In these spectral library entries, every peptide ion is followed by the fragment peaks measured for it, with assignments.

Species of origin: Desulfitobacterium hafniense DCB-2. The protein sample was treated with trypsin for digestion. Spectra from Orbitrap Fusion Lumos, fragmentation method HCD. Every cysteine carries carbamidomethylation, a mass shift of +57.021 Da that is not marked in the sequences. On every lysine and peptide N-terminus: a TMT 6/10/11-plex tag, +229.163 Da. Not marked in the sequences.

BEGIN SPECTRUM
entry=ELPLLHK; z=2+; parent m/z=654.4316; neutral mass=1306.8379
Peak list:
  110.072,2207 imm H
  156.078,1107
  157.134,425
  175.157,432
  178.250,2903
  178.256,1802
  183.150,1105 LP-CO internal
  188.161,501
  211.145,681 LP internal
  230.171,7323 intact tag
  230.179,788
  279.603,470
  296.766,503
  310.386,469
  324.230,583 LPL internal
  331.220,3201 a1
  359.215,10000 b1
  376.278,5036 y1
  418.785,793 y5(2+)
  433.294,737
  444.305,2204 a2
  472.300,5603 b2
  513.338,6944 y2
  525.363,662
  569.355,919 b3
  571.237,522
  581.648,557
  626.422,2955 y3
  669.307,428
  682.438,4281 b4
  739.507,1084 y4
  767.527,927 a5
  795.521,2892 b5
  836.560,7775 y5
  932.582,1226 b6
  949.639,1212 y6
  1078.690,1086
  1149.725,3725
  1152.724,945
  1153.730,1514
END SPECTRUM
Reliability: 0.99

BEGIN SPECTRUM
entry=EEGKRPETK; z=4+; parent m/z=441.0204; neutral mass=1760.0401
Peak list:
  112.088,930 imm R-NH3
  175.120,2006
  178.252,1021
  230.172,7443 intact tag
  331.220,903 a1
  344.221,831
  353.553,1055 b5(3+)
  359.215,2217 b1
  376.278,2713 y1
  408.746,5330
  409.247,6347
  425.274,1036 y7(3+)
  437.777,1007
  451.775,1928 b4(2+)
  460.288,1785
  468.289,961 y8(3+)
  468.604,3382
  477.327,4492 y2
  488.258,1729 b2
  507.315,1784
  508.814,1112
  511.303,1720
  511.638,1934
  521.312,3495 b5-NH3(2+)
  529.308,1294
  530.645,1677
  534.983,5938
  535.317,8239
  535.985,6298
  536.319,10000
  588.360,1197 y3-H2O
  606.371,1612 y3
  662.367,999
  703.423,4511 y4
  714.894,1188
  717.404,988
  717.903,1094
  722.907,2738
  725.916,3270
  726.913,3409
END SPECTRUM
Reliability: 0.99

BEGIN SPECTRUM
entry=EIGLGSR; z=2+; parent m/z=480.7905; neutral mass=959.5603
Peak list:
  112.088,937 imm R-NH3
  115.087,708
  116.071,1370
  145.062,521 GS internal
  158.093,4193 y1-NH3
  175.120,6329 y1
  178.251,643
  230.172,4499 intact tag
  245.126,2057 y2-NH3
  259.142,527
  262.152,545 y2
  284.137,853
  302.148,2778 y3-NH3
  319.174,795 y3
  331.220,2546 a1
  359.215,5796 b1
  415.232,885 y4-NH3
  432.259,556 y4
  444.305,1073 a2
  454.244,534
  460.263,803
  471.785,2213 parent-H2O(2+)
  472.254,1164 y5-NH3
  472.300,2344 b2
  489.281,2647 y5
  529.322,10000 b3
  573.348,1206
  585.339,706 y6-NH3
  602.365,6178 y6
  614.411,2567 a4
  642.406,4186 b4
  699.428,5087 b5
  731.408,2014
  758.465,1580 a6
  785.423,1243
  786.460,1121 b6
  788.432,979
  802.445,7778
  803.446,9108
  805.455,7075
END SPECTRUM
Reliability: 0.99